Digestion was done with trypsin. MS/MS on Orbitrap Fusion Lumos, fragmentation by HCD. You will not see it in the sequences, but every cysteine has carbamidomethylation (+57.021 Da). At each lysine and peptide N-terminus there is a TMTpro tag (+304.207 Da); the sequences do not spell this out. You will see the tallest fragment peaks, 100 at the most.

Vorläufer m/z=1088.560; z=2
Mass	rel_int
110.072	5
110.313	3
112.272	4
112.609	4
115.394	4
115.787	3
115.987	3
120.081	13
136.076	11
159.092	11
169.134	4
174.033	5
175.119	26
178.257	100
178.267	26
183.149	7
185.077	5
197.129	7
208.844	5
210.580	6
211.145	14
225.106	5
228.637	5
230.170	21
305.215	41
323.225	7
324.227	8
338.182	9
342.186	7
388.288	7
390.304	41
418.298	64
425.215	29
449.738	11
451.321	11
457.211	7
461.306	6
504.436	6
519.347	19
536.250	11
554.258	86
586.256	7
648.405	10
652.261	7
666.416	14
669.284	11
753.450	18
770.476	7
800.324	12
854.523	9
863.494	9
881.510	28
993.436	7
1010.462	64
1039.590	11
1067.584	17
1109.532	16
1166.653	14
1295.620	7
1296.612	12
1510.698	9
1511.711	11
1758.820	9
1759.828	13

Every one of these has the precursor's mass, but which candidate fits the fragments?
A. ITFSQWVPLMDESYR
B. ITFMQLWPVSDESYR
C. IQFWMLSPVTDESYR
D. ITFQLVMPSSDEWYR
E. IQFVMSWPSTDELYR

A
Compare the matched b and y ions: 19 for A, 10 for B, 7 for C, 7 for D and 4 for E.

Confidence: confident, 99%
Fragment annotation:
175.119: y1+
338.182: y2+
425.215: y3+
554.258: y4+
669.284: y5+
800.324: y6+
457.211: y7++
1010.462: y8+
1109.532: y9+
1295.620: y10+
1510.698: y12+
1758.820: y14+
418.298: b1+
519.347: b2+
666.416: b3+
753.450: b4+
881.510: b5+
1067.584: b6+
1166.653: b7+
536.250: y4-H2O+
652.261: y5-NH3+
993.436: y8-NH3+
648.405: b3-H2O+
863.494: b5-H2O+
390.304: a1+
1039.590: a6+
169.134: internal VP-CO
183.149: internal PL-CO
197.129: internal VP
211.145: internal PL
342.186: internal PLM
586.256: internal PLMDE
120.081: imm F
136.076: imm Y
159.092: imm W
305.215: intact tag
1511.711: y12+ isotope
1759.828: y14+ isotope